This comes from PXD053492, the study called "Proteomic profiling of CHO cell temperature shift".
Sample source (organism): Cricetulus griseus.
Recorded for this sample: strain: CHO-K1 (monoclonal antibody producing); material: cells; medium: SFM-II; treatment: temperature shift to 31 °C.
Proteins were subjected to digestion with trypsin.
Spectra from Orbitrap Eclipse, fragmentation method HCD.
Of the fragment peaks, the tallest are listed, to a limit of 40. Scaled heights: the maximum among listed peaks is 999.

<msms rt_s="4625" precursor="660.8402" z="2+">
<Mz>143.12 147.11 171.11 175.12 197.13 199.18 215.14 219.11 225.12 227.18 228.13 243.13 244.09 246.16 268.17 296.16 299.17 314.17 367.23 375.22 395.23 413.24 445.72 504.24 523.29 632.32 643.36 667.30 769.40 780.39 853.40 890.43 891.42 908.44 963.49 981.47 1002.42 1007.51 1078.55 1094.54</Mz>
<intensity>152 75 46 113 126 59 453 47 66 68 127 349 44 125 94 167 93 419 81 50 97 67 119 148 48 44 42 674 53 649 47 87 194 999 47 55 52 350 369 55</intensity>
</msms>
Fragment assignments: 908.44: y_7+, 667.30: y_5+, 780.39: y_6+, 215.14: a_2+, 314.17: b_3+, 1078.55: y_9+, 1007.51: y_8+, 243.13: b_2+, 891.42: y_7-NH3+, 296.16: b_3-H2O+, 143.12: int(AV-CO), 504.24: y_4+, 228.13: int(VQ), 246.16: y_2+, 445.72: y_7-H2O++, 175.12: y_1+, 395.23: b_4-H2O+, 299.17: int(AVQ), 890.43: y_7-H2O+, 413.24: b_4+, 225.12: b_2-H2O+, 523.29: b_5-H2O+, 171.11: int(AV)
Possible sequences:
1) ELAVQIYEEAR (firm, 99%)
PTMs: none
Chemical formula: C58H93N15O20
Precursor error: -4.8 ppm
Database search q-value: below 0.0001
Measured neutral mass: 1319.666 Da
Order not fixed by the main ion series: E1-L2